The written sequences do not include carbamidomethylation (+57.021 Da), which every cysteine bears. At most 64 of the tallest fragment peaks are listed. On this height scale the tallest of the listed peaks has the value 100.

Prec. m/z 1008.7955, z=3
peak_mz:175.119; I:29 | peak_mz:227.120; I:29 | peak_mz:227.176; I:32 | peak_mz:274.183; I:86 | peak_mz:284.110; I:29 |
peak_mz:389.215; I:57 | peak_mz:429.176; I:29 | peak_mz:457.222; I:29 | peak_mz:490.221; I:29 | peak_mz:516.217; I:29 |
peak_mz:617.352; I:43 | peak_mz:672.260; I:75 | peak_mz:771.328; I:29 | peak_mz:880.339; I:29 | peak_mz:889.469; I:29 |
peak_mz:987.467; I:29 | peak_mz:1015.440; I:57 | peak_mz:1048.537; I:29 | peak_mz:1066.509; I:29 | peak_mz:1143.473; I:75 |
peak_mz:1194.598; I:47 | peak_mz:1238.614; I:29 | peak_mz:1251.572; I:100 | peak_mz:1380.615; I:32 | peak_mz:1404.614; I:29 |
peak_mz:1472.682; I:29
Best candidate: QGDQGWQDEVLM[Oxidation]IQEGQCW[Trp->Kynurenin]VIDDVR [35%]
Measured neutral mass: 3023.365 Da
Peak assignments:
peak_mz:175.119; I:29; annotation:y1 | peak_mz:227.120; I:29; annotation:none | peak_mz:227.176; I:32; annotation:none | peak_mz:274.183; I:86; annotation:y2 | peak_mz:284.110; I:29; annotation:none |
peak_mz:389.215; I:57; annotation:y3 | peak_mz:429.176; I:29; annotation:b4 | peak_mz:457.222; I:29; annotation:none | peak_mz:490.221; I:29; annotation:none | peak_mz:516.217; I:29; annotation:none |
peak_mz:617.352; I:43; annotation:none | peak_mz:672.260; I:75; annotation:none | peak_mz:771.328; I:29; annotation:none | peak_mz:880.339; I:29; annotation:none | peak_mz:889.469; I:29; annotation:none |
peak_mz:987.467; I:29; annotation:none | peak_mz:1015.440; I:57; annotation:none | peak_mz:1048.537; I:29; annotation:none | peak_mz:1066.509; I:29; annotation:y8 | peak_mz:1143.473; I:75; annotation:b10 |
peak_mz:1194.598; I:47; annotation:none | peak_mz:1238.614; I:29; annotation:none | peak_mz:1251.572; I:100; annotation:y10 | peak_mz:1380.615; I:32; annotation:y11 | peak_mz:1404.614; I:29; annotation:none |
peak_mz:1472.682; I:29; annotation:none

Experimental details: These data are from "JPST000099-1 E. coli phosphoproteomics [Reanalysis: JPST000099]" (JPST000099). Sampled organism(s): Escherichia coli. Conditions of this sample: extract: phosphopeptide enrichment. Proteolysis: trypsin. Recorded on TripleTOF 5600.